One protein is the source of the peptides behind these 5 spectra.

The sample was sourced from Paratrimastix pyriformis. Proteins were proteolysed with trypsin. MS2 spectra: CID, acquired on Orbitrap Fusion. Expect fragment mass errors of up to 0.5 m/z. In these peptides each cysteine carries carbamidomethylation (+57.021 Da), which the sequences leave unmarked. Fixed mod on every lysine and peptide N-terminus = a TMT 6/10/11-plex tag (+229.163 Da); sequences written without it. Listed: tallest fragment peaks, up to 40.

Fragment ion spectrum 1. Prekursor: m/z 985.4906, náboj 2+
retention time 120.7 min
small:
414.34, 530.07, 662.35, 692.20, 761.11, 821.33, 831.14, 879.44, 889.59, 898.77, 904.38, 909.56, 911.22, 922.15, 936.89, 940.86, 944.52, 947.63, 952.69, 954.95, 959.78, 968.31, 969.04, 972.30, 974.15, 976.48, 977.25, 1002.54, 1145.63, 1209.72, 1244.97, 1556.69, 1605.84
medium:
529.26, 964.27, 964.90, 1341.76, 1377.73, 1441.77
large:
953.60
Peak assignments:
  662.35 y6
  889.59 y8 +QV
  1441.77 y12
  529.26 b3 +ALD
  821.33 b5 +YE
  1377.73 b10-H2O
  976.48 prec-H2O²⁺
  530.07 b3+i
Candidates, best first:
* ALDYEM(ox)LQVSEEAAR (very high)

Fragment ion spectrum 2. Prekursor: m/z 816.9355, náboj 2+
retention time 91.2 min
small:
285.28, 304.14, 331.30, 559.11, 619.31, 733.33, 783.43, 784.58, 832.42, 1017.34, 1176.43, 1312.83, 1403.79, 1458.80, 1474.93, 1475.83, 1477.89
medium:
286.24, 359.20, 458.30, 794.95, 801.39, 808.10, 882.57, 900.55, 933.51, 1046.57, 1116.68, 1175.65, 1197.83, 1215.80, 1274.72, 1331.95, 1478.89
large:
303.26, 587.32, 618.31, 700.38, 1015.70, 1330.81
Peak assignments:
  303.26 y2 +QR
  618.31 y5 +TVD
  733.33 y6 +D
  832.42 y7 +V
  933.51 y8 +T
  1046.57 y9 +I
  1175.65 y10 +E
  1274.72 y11 +V
  359.20 b1 +E
  458.30 b2 +V
  587.32 b3 +E
  700.38 b4 +I
  801.39 b5 +T
  900.55 b6 +V
  1015.70 b7 +D
  1116.68 b8 +T
  1215.80 b9 +V
  1330.81 b10 +D
  1458.80 b11 +Q
  285.28 y2-H2O
  286.24 y2-NH3
  783.43 b5-H2O
  882.57 b6-H2O
  1312.83 b10-H2O
  331.30 a1
  808.10 prec-H2O²⁺
  619.31 y5+i
  1331.95 b10+i
Candidates, best first:
* EVEITVDTVDQR (very high)

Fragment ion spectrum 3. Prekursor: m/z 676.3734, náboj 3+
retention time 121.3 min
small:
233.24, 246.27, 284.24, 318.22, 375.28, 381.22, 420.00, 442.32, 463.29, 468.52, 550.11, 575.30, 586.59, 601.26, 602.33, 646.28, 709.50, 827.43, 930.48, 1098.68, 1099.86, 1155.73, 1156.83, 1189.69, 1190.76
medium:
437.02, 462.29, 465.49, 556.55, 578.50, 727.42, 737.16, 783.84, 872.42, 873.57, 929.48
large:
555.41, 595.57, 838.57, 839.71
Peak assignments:
  246.27 y2 +AR
  375.28 y3 +E
  462.29 y4 +S
  575.30 y5 +L
  646.28 y6 +A
  872.42 y8 +PE
  437.02 y8²⁺
  929.48 y9 +G
  465.49 y9²⁺
  1189.69 y11 +PY
  595.57 y11²⁺
  737.16 y14²⁺ +PGE
  442.32 b2 +VI
  555.41 b3 +I
  709.50 b5 +PG
  838.57 b6 +E
  1098.68 b8 +PY
  1155.73 b9 +G
  578.50 b9²⁺
  783.84 b13²⁺
  463.29 y4+i
  556.55 b3+i
  839.71 b6+i
  930.48 y9+i
Candidates, best first:
* VIIPGEPYGPEALSEAR (very high)

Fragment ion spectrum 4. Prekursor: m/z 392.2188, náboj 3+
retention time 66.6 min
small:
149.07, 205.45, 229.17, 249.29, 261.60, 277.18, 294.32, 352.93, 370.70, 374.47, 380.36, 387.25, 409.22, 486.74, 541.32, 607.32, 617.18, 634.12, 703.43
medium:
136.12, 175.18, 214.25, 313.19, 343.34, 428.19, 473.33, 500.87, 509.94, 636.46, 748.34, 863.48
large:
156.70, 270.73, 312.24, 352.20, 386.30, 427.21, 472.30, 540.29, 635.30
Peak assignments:
  175.18 y1 +R
  312.24 y2 +H
  156.70 y2²⁺
  427.21 y3 +D
  214.25 y3²⁺
  540.29 y4 +L
  270.73 y4²⁺
  703.43 y5 +Y
  352.20 y5²⁺
  343.34 b1 +L
  472.30 b2 +E
  635.30 b3 +Y
  748.34 b4 +L
  863.48 b5 +D
  500.87 b6²⁺ +H
  409.22 y3-H2O
  607.32 a3
  386.30 prec-H2O³⁺
  136.12 Imm-Y
  428.19 y3+i
  473.33 b2+i
  541.32 y4+i
  636.46 b3+i
Candidates, best first:
* LEYLDHR (very high)

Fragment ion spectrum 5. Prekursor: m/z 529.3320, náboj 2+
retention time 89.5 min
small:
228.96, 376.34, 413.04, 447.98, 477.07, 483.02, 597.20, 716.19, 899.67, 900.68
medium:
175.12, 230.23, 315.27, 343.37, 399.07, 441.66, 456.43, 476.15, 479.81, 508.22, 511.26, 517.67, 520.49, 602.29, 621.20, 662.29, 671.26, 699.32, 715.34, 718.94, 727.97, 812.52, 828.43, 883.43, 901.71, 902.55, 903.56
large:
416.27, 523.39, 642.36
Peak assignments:
  175.12 y1 +R
  416.27 y4 +GLA
  602.29 y6 +AD
  715.34 y7 +L
  343.37 b1 +L
  456.43 b2 +L
  642.36 b4 +AD
  699.32 b5 +G
  812.52 b6 +L
  883.43 b7 +A
  315.27 a1
  520.49 prec-H2O²⁺
  716.19 y7+i
Candidates, best first:
* LLADGLAR (very high)

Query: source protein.
Ribonuclease TUDOR 1 (PAPYR_394, A0ABQ8UVL2).

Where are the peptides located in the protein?
ALDYEMLQVSEEAAR (449-463), VIIPGEPYGPEALSEAR (548-564), EVEITVDTVDQR (571-582), LLADGLAR (600-607), LEYLDHR (817-823).

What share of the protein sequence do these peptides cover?
The peptides include 59 of the 917 residues of the protein (6%).